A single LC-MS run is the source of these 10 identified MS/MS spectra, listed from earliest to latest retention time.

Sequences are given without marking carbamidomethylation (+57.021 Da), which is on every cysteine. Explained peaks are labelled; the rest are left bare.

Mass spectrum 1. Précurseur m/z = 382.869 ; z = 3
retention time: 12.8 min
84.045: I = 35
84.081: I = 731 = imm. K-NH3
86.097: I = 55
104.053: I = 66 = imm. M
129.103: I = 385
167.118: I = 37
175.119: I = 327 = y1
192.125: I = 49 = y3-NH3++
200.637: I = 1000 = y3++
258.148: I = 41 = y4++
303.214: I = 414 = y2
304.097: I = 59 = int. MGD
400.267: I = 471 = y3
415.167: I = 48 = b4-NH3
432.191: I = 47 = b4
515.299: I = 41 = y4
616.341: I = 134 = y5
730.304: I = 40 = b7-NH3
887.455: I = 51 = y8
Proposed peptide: KMGDVTDPKR
Confidence: firm
Alternative assignments: n/a
Backbone bonds with an ion: 7 of 9

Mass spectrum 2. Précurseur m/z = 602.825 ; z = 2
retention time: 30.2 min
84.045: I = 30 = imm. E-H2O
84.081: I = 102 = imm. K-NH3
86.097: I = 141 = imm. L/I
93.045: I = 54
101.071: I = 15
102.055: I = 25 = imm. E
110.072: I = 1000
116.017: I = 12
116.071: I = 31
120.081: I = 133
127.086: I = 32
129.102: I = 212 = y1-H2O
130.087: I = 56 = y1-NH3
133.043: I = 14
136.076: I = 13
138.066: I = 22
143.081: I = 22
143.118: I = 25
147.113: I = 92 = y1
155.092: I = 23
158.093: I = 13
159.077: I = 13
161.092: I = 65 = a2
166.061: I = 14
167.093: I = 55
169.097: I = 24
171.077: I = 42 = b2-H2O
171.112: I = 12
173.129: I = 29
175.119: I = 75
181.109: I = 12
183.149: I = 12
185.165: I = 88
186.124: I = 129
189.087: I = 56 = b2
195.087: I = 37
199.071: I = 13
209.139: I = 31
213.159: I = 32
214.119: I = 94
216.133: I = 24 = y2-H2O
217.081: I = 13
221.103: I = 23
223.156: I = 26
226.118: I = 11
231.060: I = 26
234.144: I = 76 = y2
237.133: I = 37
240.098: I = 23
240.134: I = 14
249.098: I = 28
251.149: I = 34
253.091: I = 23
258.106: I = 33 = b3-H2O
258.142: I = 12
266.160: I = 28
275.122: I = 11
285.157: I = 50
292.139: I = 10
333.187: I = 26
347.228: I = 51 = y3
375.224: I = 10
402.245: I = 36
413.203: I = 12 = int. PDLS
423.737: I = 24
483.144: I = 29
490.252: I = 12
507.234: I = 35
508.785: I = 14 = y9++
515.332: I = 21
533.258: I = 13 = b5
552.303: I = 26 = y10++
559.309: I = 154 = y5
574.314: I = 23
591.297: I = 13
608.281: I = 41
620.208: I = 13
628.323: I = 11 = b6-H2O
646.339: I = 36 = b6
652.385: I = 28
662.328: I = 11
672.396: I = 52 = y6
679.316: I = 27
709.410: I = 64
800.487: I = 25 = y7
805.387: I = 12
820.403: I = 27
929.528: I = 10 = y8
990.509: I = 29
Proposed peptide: TSSEKIPDLSK
Confidence: firm
Alternative assignments: n/a
Backbone bonds with an ion: 9 of 10

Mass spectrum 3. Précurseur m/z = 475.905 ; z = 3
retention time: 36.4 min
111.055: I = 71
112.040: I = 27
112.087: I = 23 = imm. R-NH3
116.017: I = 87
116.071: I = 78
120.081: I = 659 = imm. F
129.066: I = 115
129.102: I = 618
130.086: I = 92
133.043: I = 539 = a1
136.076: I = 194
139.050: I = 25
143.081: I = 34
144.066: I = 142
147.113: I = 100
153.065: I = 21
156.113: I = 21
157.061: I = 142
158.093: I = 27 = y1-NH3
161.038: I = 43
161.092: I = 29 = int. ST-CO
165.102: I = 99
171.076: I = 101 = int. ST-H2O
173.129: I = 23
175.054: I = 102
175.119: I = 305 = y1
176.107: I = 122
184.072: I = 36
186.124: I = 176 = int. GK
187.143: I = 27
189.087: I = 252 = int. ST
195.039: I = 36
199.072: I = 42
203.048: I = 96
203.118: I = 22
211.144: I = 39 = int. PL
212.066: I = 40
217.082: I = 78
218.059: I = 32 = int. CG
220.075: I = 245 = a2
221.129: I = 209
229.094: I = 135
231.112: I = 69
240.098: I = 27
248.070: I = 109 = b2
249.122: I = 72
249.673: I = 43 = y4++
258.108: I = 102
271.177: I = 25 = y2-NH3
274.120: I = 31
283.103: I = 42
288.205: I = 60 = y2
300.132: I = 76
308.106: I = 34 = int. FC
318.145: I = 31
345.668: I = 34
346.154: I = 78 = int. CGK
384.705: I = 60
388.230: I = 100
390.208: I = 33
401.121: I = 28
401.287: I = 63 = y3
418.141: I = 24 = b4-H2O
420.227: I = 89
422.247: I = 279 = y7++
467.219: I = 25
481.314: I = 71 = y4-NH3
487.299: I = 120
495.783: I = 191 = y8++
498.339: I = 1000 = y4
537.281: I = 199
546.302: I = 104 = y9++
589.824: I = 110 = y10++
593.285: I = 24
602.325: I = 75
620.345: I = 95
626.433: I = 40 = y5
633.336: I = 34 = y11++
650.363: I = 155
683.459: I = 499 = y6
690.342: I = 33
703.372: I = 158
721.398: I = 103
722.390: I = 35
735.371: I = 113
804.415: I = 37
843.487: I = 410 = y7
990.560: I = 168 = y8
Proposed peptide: CSSTFCGKPLLR
Confidence: firm
Alternative assignments: n/a
Backbone bonds with an ion: 11 of 11
Apparently also in the isolation window: FTTDVGGVR, 2+, precursor 476.25. Ions: b2 249.122 | y4 388.230 | y5 487.299 | y6 602.325 | y7 703.372 | y8 804.415

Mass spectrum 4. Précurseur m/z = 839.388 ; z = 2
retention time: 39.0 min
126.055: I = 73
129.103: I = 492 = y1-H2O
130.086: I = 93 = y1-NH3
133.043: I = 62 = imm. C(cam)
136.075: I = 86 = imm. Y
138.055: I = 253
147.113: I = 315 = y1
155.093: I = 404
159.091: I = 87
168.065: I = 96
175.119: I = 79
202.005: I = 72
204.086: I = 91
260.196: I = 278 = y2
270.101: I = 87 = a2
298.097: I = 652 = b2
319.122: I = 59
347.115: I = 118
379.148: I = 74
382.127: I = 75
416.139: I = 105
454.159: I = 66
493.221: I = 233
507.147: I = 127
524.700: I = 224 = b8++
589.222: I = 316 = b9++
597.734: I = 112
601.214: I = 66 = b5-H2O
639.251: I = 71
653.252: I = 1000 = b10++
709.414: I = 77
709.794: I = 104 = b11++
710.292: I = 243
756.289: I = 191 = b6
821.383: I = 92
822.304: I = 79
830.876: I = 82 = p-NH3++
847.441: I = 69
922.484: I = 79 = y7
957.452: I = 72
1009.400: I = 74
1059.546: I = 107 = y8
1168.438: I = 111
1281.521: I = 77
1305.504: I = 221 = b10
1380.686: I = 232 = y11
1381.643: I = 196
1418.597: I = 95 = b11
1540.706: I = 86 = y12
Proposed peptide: HCSSFHYEEQLLK
Confidence: firm
Alternative assignments: n/a
Backbone bonds with an ion: 9 of 12

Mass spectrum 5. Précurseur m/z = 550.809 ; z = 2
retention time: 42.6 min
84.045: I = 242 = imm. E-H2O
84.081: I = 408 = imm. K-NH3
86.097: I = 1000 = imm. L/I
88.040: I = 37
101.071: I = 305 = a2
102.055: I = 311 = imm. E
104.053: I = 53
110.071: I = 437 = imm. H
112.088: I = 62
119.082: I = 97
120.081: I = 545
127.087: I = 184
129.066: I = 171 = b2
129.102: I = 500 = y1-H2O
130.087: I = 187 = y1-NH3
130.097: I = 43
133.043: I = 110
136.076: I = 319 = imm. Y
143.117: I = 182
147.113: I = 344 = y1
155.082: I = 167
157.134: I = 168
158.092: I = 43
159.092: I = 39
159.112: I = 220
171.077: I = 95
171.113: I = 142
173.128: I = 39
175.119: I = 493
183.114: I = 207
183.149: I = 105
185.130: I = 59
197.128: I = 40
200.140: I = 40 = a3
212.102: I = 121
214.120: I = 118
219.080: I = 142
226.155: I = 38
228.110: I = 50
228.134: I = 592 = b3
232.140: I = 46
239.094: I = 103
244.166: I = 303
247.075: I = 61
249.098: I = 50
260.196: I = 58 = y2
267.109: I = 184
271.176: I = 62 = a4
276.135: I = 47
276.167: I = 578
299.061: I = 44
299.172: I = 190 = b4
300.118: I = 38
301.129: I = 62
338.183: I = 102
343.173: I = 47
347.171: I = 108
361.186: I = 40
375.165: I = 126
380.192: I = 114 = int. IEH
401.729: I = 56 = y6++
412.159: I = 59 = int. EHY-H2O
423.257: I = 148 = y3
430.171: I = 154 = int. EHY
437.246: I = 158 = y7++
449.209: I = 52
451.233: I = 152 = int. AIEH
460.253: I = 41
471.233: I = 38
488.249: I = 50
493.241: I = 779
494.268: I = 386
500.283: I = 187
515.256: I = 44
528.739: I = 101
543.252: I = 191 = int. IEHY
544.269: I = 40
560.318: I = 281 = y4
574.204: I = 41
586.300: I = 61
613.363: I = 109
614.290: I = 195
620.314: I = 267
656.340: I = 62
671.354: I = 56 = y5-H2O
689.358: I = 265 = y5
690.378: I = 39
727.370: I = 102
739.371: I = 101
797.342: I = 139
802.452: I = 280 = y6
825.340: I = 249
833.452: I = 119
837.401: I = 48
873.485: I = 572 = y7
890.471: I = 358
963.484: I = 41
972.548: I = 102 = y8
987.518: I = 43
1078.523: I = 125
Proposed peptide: GAVAIEHYLK
Confidence: firm
Alternative assignments: n/a
Backbone bonds with an ion: 8 of 9
Apparently also in the isolation window: LPGGYLGAQPK, 2+, precursor 550.81. Ions: y2 244.166 | b5 488.249 | y5 500.283 | y6 613.363 | y8 833.452 | y9 890.471

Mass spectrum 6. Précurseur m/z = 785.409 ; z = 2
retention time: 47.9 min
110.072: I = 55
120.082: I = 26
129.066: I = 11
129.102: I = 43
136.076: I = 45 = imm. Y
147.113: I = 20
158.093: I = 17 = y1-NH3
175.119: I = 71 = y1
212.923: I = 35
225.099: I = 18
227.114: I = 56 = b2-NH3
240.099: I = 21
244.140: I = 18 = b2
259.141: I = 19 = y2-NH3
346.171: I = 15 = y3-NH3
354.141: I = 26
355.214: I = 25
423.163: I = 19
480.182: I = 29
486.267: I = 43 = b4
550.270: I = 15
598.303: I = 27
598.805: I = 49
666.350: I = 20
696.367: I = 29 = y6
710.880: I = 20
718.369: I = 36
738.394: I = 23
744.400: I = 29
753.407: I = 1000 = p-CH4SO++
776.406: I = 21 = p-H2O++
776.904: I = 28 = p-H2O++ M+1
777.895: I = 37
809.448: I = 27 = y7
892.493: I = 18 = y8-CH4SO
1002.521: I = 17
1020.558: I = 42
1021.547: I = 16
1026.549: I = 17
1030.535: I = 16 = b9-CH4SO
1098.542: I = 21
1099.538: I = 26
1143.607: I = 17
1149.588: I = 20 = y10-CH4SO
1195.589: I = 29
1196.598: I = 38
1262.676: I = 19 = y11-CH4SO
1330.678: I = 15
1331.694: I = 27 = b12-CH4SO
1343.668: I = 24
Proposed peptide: SRIEQM(ox)LGYLSTR
Confidence: good
Alternative assignments: n/a
Backbone bonds with an ion: 5 of 12

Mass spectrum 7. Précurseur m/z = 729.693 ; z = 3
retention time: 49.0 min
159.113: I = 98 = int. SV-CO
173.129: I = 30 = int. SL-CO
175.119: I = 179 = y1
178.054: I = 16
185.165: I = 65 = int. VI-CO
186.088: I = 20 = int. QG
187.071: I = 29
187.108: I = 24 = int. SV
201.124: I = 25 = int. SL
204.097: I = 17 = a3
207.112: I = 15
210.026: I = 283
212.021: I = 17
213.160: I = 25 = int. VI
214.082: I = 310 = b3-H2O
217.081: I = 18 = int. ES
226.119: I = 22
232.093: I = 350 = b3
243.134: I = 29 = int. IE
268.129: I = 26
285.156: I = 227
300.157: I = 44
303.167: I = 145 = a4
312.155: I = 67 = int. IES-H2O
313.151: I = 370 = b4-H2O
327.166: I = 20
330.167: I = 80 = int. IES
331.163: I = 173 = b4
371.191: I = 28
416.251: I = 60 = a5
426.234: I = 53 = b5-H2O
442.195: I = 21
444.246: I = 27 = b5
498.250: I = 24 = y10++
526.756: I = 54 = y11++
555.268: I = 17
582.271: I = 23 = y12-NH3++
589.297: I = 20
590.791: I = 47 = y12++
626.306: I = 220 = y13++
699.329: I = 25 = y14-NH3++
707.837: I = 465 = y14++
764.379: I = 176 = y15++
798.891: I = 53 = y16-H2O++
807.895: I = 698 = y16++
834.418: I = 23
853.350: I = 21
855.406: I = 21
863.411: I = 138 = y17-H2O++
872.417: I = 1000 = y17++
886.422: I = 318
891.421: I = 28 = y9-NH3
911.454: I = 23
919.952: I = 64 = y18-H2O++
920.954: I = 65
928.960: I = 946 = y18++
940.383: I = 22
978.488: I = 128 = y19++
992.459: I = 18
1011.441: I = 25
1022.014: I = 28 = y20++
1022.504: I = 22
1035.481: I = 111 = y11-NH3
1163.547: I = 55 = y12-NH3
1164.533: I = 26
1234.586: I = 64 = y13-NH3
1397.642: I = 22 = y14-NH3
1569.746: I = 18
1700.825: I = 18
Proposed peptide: SGSVIESLYAQGSGTGSSSTRR
Confidence: firm
Alternative assignments: n/a
Backbone bonds with an ion: 12 of 21

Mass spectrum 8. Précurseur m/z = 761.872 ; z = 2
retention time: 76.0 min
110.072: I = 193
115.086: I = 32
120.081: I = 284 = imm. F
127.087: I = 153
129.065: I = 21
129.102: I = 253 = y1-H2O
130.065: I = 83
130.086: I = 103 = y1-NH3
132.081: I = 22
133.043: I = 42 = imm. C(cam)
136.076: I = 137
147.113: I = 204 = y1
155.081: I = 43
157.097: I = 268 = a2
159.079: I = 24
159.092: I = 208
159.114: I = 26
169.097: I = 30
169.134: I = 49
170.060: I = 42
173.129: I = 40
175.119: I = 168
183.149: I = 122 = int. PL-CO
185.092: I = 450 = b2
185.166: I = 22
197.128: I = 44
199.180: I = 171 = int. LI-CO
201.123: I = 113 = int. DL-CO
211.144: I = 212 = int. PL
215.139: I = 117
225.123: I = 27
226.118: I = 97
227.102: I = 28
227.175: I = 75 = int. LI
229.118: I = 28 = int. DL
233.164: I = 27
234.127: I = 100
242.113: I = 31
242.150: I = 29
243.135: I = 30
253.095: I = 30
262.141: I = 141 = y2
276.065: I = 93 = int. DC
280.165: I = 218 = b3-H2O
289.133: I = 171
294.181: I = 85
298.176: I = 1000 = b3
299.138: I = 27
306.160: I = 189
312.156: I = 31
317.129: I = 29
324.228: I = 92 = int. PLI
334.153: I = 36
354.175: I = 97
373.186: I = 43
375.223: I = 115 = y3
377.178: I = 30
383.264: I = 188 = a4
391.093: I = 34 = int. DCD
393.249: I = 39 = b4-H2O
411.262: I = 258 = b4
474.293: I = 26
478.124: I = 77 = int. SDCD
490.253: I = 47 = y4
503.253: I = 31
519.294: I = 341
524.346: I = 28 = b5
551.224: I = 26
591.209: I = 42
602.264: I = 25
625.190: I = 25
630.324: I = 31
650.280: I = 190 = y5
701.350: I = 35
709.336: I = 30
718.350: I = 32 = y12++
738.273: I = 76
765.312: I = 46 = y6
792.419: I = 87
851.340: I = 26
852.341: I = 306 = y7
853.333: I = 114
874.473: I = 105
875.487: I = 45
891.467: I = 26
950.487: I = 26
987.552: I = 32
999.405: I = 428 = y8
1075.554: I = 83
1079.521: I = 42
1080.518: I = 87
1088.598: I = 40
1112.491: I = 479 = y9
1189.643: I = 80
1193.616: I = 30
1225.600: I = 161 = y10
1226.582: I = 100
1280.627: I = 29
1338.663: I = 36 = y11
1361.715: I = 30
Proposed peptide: SPLIIFSDCDLDK
Confidence: good
Alternative assignments: n/a
Backbone bonds with an ion: 12 of 12

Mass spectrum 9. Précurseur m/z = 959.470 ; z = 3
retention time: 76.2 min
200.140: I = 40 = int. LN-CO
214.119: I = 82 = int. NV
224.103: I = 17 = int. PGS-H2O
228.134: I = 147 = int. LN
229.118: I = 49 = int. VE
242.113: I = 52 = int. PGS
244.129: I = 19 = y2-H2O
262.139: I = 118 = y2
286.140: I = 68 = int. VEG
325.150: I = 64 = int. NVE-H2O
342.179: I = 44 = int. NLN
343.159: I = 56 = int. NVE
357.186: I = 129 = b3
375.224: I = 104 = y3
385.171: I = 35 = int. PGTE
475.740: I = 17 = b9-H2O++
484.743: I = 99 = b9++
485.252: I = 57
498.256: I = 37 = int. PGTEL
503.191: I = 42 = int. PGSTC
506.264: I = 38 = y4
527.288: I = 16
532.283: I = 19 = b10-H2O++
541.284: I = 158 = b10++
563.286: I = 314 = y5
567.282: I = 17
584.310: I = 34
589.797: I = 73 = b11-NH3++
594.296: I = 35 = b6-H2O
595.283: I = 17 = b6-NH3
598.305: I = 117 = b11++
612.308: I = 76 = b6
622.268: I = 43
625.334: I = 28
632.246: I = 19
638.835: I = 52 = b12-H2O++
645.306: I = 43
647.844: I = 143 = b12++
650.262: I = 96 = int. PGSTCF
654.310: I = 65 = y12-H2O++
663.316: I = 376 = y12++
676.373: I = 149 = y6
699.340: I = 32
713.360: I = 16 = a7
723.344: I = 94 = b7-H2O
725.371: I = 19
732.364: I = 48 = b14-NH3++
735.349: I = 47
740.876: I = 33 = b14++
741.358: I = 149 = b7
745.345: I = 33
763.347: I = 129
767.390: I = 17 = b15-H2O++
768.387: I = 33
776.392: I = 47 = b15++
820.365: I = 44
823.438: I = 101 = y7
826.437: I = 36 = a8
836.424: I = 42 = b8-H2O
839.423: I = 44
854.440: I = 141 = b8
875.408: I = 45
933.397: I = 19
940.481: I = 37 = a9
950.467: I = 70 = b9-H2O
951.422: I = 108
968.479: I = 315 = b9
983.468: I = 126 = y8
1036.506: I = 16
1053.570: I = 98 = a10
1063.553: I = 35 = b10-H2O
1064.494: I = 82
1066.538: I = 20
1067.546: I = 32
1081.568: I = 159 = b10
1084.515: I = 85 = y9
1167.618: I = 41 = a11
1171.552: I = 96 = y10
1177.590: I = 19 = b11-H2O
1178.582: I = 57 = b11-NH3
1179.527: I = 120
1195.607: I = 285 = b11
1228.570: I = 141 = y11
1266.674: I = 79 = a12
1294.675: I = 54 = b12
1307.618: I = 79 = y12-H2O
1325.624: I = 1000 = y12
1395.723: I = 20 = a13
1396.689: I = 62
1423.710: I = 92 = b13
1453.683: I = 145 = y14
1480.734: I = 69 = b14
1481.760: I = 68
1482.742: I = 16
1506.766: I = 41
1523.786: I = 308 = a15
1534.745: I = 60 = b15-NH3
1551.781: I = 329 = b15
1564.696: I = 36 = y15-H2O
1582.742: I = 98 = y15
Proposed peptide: EARPGTELNLNVEGAPGSTCFIGMLDK
Confidence: firm
Alternative assignments: n/a
Backbone bonds with an ion: 21 of 26

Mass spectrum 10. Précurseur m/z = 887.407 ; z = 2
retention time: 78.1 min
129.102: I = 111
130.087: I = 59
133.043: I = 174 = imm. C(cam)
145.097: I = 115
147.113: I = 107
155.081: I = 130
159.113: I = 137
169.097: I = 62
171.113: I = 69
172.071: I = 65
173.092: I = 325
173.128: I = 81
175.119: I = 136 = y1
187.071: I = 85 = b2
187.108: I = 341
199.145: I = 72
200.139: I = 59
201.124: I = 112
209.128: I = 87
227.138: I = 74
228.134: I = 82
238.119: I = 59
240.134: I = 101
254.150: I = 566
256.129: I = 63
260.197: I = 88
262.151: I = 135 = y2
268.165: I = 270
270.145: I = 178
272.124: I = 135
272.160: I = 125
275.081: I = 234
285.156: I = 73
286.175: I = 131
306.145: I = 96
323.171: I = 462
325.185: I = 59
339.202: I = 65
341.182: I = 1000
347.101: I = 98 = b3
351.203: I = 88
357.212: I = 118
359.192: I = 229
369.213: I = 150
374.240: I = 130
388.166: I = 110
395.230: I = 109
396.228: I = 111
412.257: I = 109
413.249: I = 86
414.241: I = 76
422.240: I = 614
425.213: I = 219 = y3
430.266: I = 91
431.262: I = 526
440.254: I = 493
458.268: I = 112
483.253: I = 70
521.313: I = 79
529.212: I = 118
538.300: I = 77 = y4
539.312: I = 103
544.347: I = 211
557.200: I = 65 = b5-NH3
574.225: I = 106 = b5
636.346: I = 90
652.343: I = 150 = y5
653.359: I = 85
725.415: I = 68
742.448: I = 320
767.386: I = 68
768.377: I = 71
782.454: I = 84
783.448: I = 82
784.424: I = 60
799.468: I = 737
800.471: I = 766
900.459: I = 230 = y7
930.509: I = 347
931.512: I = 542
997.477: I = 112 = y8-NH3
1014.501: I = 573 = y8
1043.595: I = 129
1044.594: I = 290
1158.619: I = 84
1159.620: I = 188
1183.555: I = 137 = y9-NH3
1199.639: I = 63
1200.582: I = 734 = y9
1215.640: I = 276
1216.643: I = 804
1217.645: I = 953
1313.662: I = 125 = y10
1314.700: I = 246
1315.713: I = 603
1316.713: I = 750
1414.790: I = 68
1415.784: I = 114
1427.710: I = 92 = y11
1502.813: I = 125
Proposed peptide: GECNLWNTFNIYSR
Confidence: good
Alternative assignments: n/a
Backbone bonds with an ion: 11 of 13
Apparently also in the isolation window: ATVSVVGDIMGPTLGNLK, 2+, precursor 886.49. Ions: y1 147.113 | b2 173.092 | y2 260.197 | b3 272.160 | b4 359.192 | y3 374.240 | y4 431.262 | y5 544.347 | y7 742.448 | y8 799.468 | y9 930.509 | y10 1043.595 | y11 1158.619 | y12 1215.640

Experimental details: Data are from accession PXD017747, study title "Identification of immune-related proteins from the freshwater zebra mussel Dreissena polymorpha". Sampled organism(s): Dreissena polymorpha. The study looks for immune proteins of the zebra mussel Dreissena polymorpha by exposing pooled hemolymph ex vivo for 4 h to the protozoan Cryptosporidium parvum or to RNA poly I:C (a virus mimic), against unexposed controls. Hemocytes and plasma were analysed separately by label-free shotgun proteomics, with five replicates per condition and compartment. The peptides result from digestion with trypsin. Note that the instrument was Q Exactive HF.